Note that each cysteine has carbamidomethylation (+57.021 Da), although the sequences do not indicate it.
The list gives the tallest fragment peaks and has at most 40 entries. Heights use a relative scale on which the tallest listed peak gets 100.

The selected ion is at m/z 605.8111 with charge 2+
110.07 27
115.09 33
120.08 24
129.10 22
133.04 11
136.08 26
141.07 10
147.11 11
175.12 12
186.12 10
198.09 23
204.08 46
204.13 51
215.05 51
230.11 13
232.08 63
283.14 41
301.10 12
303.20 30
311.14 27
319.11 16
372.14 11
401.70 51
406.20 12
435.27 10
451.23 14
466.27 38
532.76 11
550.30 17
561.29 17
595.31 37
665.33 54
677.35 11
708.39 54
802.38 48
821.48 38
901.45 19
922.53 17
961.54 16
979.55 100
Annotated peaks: y1-H2O at 129.10, C(cam) immonium at 133.04, Y immonium at 136.08, y1 at 147.11, y2-H2O at 186.12, a2 at 204.08, y2 at 204.13, b2 at 232.08, CGT-H2O internal at 301.10, y3 at 303.20, CGT internal at 319.11, b4-H2O at 372.14, LEY internal at 406.20, y4 at 466.27, y10-H2O++ at 561.29, y5 at 595.31, y6 at 708.39, y7 at 821.48, y8 at 922.53, y9-H2O at 961.54, y9 at 979.55
Leading candidate: ACGTLLEYVGK 99%
Modified residues: only the fixed ones | Formula: C53H87N13O17S | Precursor mass error: +1.1 ppm | Bonds covered: 9 of 10 | Source protein: SPRY domain containing 3 (SPRYD3, A0A8V0ZYR3) | Observed mass: 1209.608 Da

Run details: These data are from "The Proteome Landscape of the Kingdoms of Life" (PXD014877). Sample conditions: organism: Gallus gallus; fraction: high-pH fraction 7. Enzymatic digestion was performed using trypsin. Spectra were recorded on Q Exactive using HCD fragmentation.